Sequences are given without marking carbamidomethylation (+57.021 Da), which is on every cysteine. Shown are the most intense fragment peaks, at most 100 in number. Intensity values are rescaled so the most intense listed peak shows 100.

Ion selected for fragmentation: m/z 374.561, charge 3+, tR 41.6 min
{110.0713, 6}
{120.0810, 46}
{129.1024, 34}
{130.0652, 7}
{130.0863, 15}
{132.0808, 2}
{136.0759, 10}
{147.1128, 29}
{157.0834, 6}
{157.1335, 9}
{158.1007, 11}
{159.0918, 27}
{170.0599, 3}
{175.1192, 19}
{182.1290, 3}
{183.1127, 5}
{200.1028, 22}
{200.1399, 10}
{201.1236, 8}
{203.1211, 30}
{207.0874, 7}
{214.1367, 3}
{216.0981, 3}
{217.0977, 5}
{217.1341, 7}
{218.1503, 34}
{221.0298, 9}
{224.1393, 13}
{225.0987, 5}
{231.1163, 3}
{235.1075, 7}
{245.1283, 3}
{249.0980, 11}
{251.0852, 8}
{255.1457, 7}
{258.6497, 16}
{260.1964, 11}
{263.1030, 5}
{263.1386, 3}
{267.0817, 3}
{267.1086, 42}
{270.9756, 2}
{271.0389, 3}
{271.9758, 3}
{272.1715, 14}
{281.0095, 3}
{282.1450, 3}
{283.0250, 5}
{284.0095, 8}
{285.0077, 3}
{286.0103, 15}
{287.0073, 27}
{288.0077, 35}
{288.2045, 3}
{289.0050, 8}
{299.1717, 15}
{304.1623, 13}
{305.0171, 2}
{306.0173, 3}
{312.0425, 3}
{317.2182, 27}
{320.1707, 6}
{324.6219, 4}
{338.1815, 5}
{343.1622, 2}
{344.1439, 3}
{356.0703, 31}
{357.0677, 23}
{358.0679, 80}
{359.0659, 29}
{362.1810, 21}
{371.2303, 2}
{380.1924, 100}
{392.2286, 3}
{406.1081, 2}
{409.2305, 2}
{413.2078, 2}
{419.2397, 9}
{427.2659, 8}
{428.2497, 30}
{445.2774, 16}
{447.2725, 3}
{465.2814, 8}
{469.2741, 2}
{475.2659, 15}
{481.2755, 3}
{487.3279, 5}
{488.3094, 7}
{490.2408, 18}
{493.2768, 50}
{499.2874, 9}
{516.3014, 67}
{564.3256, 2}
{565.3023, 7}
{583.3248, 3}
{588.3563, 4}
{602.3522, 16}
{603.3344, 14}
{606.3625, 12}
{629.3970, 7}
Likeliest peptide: [Acetyl]-SHLIIAQVAK (secure, 99%)
PTMs: acetylation on the N-terminus; Elemental formula: C51H88N14O14; Calculated monoisotopic mass: 1120.6604 Da; Intensity explained: 38%; Organism: Homo sapiens; Precursor neutral mass: 1120.661 Da; Residues the ladder does not order: S1-H2
Fragment ions: 147.1128 y1 +K; 218.1503 y2 +A; 317.2182 y3 +V; 445.2774 y4 +Q; 629.3970 y6 +IA; 267.1086 b2 +[Acetyl]-SH; 380.1924 b3 +L; 493.2768 b4 +I; 606.3625 b5 +I; 129.1024 y1-H2O; 130.0863 y1-NH3; 200.1399 y2-H2O; 201.1236 y2-NH3; 427.2659 y4-H2O; 428.2497 y4-NH3; 499.2874 y5-NH3; 249.0980 b2-H2O; 362.1810 b3-H2O; 475.2659 b4-H2O; 588.3563 b5-H2O; 465.2814 a4; 299.1717 internal-AQV; 110.0713 imm. H

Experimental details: The analysed material came from Homo sapiens. Proteolysis was carried out with trypsin. Ion dissociation was performed by HCD.